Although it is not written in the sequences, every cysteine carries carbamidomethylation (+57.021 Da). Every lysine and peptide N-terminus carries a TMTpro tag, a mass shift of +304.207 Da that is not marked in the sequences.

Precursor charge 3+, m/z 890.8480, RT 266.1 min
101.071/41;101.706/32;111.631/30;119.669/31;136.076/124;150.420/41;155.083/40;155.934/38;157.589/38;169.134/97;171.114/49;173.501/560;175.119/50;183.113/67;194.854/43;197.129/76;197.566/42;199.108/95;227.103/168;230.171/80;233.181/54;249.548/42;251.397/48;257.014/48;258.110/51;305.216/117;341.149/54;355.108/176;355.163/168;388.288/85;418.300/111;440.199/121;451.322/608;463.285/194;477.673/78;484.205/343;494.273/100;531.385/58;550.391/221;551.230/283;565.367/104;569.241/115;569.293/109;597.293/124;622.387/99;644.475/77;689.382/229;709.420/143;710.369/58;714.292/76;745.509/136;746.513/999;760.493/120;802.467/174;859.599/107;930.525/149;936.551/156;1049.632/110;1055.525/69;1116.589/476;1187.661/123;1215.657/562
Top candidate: SAPELQGEVPEQELLPVVK (confident, 99%)
Modifications: only the fixed ones | Calculated mass: 2669.5137 Da | Precursor error: +3.2 ppm | Intensity explained: 57% | Bonds covered: 10 of 18 | Protein's organism: Mus musculus | Neutral mass: 2669.522 Da | Order taken from the database: S1-A2, P3-E4, G7-E8, P10-L14, P16-V17
Interpreted peaks: 451.322: y1, 550.391: y2, 746.513: y4, 859.599: y5, 463.285: b2, 689.382: b4, 802.467: b5, 930.525: b6, 1116.589: b8, 1215.657: b9, 1187.661: a9, 169.134: internal VP-CO, 197.129: internal VP, 199.108: internal PE-CO, 227.103: internal PE, 258.110: internal EQ, 355.163: internal PEQ, 484.205: internal PEQE, 597.293: internal PEQEL, 101.071: Imm-Q, 305.216: cleaved tag

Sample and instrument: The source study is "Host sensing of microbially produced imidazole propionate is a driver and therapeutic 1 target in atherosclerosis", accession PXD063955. Origin (species): Mus musculus. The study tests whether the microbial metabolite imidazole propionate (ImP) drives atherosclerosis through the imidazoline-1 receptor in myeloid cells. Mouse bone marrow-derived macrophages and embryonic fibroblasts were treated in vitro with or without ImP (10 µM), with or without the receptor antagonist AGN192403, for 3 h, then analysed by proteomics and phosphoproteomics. Cleaved with trypsin. Setup: Orbitrap Fusion, HCD.